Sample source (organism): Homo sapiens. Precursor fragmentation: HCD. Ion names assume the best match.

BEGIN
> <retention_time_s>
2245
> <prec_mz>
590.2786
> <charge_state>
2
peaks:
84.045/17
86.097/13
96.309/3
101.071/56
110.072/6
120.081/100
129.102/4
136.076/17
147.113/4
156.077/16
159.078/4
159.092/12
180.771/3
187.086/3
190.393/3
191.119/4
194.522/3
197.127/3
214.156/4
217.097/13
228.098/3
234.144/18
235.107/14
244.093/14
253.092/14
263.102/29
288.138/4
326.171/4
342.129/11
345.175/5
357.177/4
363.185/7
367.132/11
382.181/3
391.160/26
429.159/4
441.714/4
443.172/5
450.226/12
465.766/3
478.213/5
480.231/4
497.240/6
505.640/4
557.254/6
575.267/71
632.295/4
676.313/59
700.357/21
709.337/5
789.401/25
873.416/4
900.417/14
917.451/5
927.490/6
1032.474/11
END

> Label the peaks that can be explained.
mz,ion
84.045,immonium E-H2O
86.097,immonium L/I
101.071,immonium Q
120.081,immonium F
129.102,y(1)-H2O
147.113,y(1)
234.144,y(2)
235.107,a(2)
244.093,internal DQ
263.102,b(2)
288.138,y(5)++
342.129,internal PDE
345.175,y(3)-H2O
357.177,internal DQL
363.185,y(3)
391.160,b(3)
429.159,internal PDES
450.226,y(8)-H2O++
478.213,y(4)
557.254,y(5)-H2O
575.267,y(5)
676.313,y(6)
789.401,y(7)
900.417,y(8)-NH3
917.451,y(8)
1032.474,y(9)

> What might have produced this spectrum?
#1 FDQLTPDESK: 99%

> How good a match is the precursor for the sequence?
m/z (calc) = 590.2800; error = -2.4 ppm.

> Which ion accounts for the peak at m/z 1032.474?
m/z 1032.474 is identified as y(9), representing the last 9 residues (DQLTPDESK), charge 1+.

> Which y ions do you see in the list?
y1, y2, y3, y4, y5, y6, y7, y8 and y9.

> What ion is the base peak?
Identity of m/z 120.081: immonium F - the immonium ion of phenylalanine.